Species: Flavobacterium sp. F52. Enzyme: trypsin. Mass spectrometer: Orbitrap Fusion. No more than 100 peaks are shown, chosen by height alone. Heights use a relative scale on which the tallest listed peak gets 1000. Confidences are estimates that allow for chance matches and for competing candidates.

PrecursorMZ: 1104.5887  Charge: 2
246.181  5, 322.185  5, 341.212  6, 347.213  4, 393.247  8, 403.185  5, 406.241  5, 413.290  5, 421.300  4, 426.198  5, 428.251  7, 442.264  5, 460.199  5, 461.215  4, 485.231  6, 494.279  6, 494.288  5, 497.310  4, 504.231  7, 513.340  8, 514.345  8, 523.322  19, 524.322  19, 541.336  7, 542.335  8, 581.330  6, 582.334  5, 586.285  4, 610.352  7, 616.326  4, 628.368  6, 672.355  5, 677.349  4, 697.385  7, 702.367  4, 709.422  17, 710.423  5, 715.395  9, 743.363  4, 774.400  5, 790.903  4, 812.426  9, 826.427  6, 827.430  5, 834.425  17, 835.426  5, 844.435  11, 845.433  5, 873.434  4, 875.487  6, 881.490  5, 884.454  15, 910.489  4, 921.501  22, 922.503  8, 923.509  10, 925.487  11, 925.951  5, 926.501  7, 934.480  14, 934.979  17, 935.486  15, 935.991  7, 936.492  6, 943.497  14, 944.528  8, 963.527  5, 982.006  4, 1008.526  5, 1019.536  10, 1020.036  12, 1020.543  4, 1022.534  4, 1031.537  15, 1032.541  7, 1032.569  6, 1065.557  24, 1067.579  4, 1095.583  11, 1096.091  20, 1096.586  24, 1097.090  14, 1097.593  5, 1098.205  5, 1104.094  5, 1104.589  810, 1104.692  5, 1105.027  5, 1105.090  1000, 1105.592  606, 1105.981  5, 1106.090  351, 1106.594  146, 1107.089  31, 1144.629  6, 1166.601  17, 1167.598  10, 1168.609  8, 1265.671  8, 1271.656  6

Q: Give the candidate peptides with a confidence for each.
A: GLGITVSSEVVTGSPDKSTFVK
Certainty: firm, 99%

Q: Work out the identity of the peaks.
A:
1105.090 prec++ isotope
1104.589 prec++
1105.592 prec++ 2nd isotope
1106.090 prec++ 3rd isotope
1065.557 y10
1096.586 prec-NH3++ isotope
921.501 y8
1096.091 prec-NH3++
523.322 b6-H2O
834.425 y16++
934.979 y18++ isotope
1166.601 y11
709.422 y6
1031.537 b21++
935.486 y18++ 2nd isotope
1097.090 prec-NH3++ 2nd isotope
934.480 y18++
943.497 b10
1020.036 y20++ isotope
844.435 b9
1095.583 prec-H2O++
925.487 b10-H2O
1167.598 y11 isotope
1019.536 y20++
923.509 y8 2nd isotope
715.395 b8
922.503 y8 isotope
1168.609 y11 2nd isotope
1265.671 y12
393.247 y3
513.340 a6
610.352 b7-H2O
697.385 b8-H2O
935.991 y18++ 3rd isotope
541.336 b6
341.212 b4
826.427 b9-H2O
581.330 y5
628.368 b7
246.181 y2
442.264 b5
827.430 b9-H2O isotope
494.288 y4
845.433 b9 isotope
1008.526 y9
1097.593 prec-NH3++ 3rd isotope
710.423 y6 isotope
790.903 y15++
1020.543 y20++ 2nd isotope
1067.579 y21-NH3++
982.006 b20++
1022.534 b21-H2O++

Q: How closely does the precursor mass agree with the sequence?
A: Using the theoretical m/z of 1104.5915, one obtains an error of -2.6 ppm.

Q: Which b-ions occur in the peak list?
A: b4, b5, b6, b7, b8, b9, b10, b20 and b21.

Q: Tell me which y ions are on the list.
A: y2, y3, y4, y5, y6, y8, y9, y10, y11, y12, y15, y16, y18 and y20.